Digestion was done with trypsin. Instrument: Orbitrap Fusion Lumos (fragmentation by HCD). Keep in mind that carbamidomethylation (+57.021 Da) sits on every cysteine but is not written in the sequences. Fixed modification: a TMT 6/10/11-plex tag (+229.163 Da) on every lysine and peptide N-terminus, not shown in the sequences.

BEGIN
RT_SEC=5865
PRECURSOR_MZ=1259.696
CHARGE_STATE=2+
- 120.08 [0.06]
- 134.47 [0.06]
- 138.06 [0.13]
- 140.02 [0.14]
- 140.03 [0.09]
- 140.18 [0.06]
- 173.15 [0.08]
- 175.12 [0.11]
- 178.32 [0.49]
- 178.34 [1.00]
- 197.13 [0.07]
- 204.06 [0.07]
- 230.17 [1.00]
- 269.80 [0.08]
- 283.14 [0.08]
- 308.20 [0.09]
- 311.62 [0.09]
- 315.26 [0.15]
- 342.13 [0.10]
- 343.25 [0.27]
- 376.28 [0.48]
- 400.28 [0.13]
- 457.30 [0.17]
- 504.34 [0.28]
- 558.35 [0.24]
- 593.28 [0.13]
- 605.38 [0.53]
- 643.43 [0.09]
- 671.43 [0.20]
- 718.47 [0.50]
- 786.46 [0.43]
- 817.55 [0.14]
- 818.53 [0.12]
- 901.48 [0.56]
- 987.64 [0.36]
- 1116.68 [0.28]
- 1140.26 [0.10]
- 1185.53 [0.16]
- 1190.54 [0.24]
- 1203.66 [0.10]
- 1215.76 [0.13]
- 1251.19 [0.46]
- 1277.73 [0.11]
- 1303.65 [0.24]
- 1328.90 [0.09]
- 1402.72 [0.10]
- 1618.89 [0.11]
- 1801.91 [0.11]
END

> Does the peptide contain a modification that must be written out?
No modification to report.

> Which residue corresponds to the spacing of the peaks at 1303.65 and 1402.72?
A gap of 99.07 fits valine (V), residue mass 99.07.

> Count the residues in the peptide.
It has 19 residues.

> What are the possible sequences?
LGGTIDDCELVEGLVLTQK (prob. 99%)

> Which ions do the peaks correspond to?
230.17 tag ion | 315.26 a1 | 343.25 b1 | 376.28 y1 | 400.28 b2 | 457.30 b3 | 504.34 y2 | 558.35 b4 | 605.38 y3 | 671.43 b5 | 718.47 y4 | 786.46 b6 | 901.48 b7 | 987.64 y7 | 1116.68 y8 | 1215.76 y9 | 1251.19 precursor-17^2 | 1303.65 b10 | 1402.72 b11

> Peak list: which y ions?
y1, y2, y3, y4, y7, y8 and y9.